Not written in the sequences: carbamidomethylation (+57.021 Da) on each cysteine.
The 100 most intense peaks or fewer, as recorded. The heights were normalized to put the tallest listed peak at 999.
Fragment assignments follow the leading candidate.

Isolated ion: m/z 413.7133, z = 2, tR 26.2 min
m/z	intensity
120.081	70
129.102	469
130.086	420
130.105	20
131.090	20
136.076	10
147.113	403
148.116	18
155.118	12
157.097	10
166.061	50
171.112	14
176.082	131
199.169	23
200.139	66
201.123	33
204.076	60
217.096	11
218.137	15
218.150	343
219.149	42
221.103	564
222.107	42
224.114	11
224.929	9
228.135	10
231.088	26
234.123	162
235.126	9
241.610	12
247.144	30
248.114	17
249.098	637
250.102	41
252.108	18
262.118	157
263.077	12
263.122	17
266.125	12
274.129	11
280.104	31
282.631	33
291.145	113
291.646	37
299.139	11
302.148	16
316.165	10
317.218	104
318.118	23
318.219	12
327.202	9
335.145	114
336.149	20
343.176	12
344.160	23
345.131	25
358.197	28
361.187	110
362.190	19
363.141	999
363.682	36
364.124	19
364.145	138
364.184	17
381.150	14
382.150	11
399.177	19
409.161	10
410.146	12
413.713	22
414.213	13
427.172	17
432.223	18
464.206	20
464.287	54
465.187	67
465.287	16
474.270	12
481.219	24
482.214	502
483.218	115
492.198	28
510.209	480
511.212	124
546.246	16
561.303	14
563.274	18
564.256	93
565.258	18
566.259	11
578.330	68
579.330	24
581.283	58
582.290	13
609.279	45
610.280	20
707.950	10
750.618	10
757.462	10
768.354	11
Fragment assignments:
mz,ion
147.113,y1 +K
218.150,y2 +A
317.218,y3 +V
464.287,y4 +F
578.330,y5 +N
358.197,y6++ +H
249.098,b2 +(-17.03)-QH
363.141,b3 +N
510.209,b4 +F
609.279,b5 +V
129.102,y1-H2O
130.086,y1-NH3
200.139,y2-H2O
201.123,y2-NH3
561.303,y5-NH3
231.088,b2-H2O
345.131,b3-H2O
492.198,b4-H2O
221.103,a2
335.145,a3
482.214,a4
581.283,a5
413.713,precursor++
171.112,internal VA
219.149,internal FV-CO
224.114,internal HN-CO
234.123,internal NF-CO
247.144,internal FV
252.108,internal HN
262.118,internal NF
361.187,internal NFV
399.177,internal HNF
432.223,internal NFVA
120.081,F immonium
130.105,y1-H2O iso1
131.090,y1-NH3 iso1
148.116,y1 iso1
222.107,a2 iso1
235.126,internal NF-CO iso1
250.102,b2 iso1
263.122,internal NF iso1
318.219,y3 iso1
336.149,a3 iso1
362.190,internal NFV iso1
364.145,b3 iso1
414.213,precursor++ iso1
465.287,y4 iso1
483.218,a4 iso1
511.212,b4 iso1
579.330,y5 iso1
582.290,a5 iso1
610.280,b5 iso1
Match: (-17.03)-QHNFVAK
Match confidence: 0.99
Elemental formula: C38H55N11O10 | Calculated monoisotopic mass: 825.4133 Da | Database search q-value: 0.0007

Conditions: Protein cleavage by trypsin. Mass spectrometer: Orbitrap Fusion.